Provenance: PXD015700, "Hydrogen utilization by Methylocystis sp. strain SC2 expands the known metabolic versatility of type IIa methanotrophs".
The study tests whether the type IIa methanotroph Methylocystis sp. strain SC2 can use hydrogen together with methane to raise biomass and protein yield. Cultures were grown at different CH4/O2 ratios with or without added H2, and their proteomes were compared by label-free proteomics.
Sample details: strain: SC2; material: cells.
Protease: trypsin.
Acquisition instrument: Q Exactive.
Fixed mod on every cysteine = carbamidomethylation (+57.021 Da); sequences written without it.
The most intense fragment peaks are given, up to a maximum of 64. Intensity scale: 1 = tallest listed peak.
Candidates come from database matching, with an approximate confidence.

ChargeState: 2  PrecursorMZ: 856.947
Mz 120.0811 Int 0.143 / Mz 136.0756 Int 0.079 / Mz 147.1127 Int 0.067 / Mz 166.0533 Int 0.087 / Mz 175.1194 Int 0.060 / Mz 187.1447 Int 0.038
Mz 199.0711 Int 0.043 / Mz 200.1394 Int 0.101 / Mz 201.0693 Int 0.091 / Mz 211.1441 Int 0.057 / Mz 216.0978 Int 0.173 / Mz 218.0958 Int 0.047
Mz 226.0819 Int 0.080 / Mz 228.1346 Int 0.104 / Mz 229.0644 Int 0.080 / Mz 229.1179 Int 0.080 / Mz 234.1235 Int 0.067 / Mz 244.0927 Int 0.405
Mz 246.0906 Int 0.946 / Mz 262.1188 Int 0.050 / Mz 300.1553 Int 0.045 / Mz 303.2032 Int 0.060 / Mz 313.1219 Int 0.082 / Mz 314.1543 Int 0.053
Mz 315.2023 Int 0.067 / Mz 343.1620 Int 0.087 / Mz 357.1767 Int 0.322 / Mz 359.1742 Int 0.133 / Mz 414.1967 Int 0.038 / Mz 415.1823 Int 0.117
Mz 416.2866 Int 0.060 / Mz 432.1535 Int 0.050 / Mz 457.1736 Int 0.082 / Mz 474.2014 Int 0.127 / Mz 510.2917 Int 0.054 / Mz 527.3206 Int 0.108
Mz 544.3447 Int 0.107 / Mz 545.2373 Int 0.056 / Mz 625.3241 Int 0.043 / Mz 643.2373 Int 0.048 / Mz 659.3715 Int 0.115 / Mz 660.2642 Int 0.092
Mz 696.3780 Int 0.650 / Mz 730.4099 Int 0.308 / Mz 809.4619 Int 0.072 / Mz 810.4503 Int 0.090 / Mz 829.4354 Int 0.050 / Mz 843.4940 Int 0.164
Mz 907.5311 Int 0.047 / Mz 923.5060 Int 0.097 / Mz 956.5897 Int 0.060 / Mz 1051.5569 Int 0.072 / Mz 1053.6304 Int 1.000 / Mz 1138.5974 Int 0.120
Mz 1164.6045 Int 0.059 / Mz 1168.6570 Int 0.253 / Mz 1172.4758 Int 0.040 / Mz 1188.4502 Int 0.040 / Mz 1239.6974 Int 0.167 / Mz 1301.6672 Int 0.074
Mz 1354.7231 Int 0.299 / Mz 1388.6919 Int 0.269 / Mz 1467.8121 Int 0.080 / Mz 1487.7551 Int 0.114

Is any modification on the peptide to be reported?
Nope.

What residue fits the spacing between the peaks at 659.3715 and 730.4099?
Observed 71.0384, residue mass 71.0371, matched to alanine (A).

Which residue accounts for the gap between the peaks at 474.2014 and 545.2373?
The match is alanine (A): gap 71.0359, residue mass 71.0371.

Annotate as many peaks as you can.
147.11 (y1) | 200.14 (int. NI-CO) | 211.14 (int. PL) | 216.10 (int. DQ-CO) | 218.10 (a2) | 228.13 (int. NI) | 229.06 (b2-NH3) | 229.12 (int. ID) | 244.09 (int. DQ) | 246.09 (b2) | 300.16 (int. IDA) | 303.20 (y3) | 343.16 (int. NID) | 357.18 (int. DQL) | 359.17 (b3) | 414.20 (int. NIDA) | 415.18 (int. IDAD) | 416.29 (y4) | 457.17 (b4-NH3) | 474.20 (b4) | 510.29 (int. PLIAD) | 527.32 (y10++) | 544.34 (y5) | 545.24 (b5) | 643.24 (b6-NH3) | 659.37 (y6) | 660.26 (b6) | 730.41 (y7) | 843.49 (y8) | 1053.63 (y10) | 1168.66 (y11) | 1239.70 (y12) | 1354.72 (y13) | 1467.81 (y14)

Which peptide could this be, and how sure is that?
MNIDADPLIADQLGVK (prob. 99%)